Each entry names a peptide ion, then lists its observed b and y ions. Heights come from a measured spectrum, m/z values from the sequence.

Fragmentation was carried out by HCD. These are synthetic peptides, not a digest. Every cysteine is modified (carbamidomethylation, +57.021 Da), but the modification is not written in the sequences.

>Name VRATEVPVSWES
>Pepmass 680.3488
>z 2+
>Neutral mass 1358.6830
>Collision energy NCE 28
mz;I(rel);annotation
106.050;3;y1
235.092;17;y2
256.177;1;b2
327.214;1;b3
328.690;1;b6^2
377.216;15;b7^2
421.172;10;y3
426.751;7;b8^2
428.262;1;b4
470.267;10;b9^2
508.204;6;y4
557.304;19;b5
563.306;5;b10^2
607.272;1;y5
627.828;9;b11^2
656.373;100;b6
704.325;33;y6
753.425;2;b7
803.393;2;y7
852.494;58;b8
939.526;53;b9
1125.605;35;b10
1254.648;1;b11

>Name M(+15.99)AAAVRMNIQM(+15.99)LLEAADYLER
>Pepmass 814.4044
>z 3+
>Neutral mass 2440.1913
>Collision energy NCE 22
mz;I(rel);annotation
175.119;6;y1
219.080;14;b2
290.117;10;b3
304.162;7;y2
361.154;9;b4
487.749;9;b9^2
551.778;10;b10^2
580.309;14;y4
625.296;100;b11^2
681.838;90;b12^2
695.336;39;y5
734.361;10;y12^2
738.380;49;b13^2
766.373;51;y6
802.901;63;b14^2
837.410;65;y7
838.420;60;b15^2
873.939;13;b16^2
931.452;11;b17^2
966.453;97;y8
974.491;16;b9
1079.537;41;y9
1102.550;7;b10
1192.621;11;y10
1339.656;7;y11

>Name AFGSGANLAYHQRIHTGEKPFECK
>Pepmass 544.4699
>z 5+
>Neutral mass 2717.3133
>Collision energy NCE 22
mz;I(rel);annotation
147.113;1;y1
219.113;61;b2
276.134;7;b3
292.131;1;y4^2
307.143;5;y2
340.657;4;y5^2
363.166;3;b4
491.225;1;b6
501.258;3;y12^3
543.944;7;y13^3
545.259;100;b11^2
548.261;1;y9^2
605.268;1;b7
643.984;9;y15^3
667.664;15;y16^3
680.307;3;y5
705.358;5;y17^3
743.372;12;y18^3
761.719;1;b21^3
767.052;3;y19^3
786.059;15;y20^3
815.412;2;y13^2
834.077;1;y22^3